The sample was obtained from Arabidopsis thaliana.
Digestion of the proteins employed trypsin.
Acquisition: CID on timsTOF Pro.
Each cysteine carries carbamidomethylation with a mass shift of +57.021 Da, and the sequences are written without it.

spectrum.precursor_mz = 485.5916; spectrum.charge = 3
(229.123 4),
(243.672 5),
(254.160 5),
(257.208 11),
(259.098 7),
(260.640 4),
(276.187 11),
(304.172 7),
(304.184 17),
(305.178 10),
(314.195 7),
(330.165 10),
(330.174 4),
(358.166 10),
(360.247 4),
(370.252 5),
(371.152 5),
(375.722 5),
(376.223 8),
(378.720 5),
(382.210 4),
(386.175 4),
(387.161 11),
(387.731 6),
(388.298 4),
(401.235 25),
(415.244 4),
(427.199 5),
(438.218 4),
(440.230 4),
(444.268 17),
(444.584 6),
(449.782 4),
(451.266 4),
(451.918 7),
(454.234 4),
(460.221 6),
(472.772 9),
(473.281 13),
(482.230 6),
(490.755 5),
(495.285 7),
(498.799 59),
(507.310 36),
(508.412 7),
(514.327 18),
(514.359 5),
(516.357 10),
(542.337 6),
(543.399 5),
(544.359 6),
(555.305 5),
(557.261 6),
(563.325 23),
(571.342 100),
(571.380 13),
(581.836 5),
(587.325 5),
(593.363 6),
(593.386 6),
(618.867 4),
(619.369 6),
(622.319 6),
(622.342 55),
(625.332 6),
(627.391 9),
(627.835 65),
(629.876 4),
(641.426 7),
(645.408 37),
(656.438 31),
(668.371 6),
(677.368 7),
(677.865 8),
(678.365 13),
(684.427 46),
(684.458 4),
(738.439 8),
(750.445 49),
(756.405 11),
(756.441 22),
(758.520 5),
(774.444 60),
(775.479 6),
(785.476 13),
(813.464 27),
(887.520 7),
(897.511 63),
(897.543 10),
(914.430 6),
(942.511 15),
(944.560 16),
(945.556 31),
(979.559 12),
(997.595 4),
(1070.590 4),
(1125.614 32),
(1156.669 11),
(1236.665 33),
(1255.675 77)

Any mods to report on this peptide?
None.

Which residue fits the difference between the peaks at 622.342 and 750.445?
Gap: 128.103 | Match: lysine (K) | Residue mass: 128.095

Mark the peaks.
254.16 is y4²⁺ | 330.17 is b3 | 360.25 is y3 | 375.72 is y6²⁺ | 451.92 is y11³⁺ | 498.80 is y8²⁺ | 507.31 is y4 | 622.34 is y5 | 627.84 is y10²⁺ | 668.37 is y11-H2O²⁺ | 677.37 is y11²⁺ | 677.87 is y11²⁺ M+1 | 678.37 is y11²⁺ M+2 | 750.45 is y6 | 897.51 is y7 | 979.56 is y8-NH3 | 1125.61 is y9 | 1236.67 is y10-H2O

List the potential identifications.
TVEEVFKDFKGR, almost certain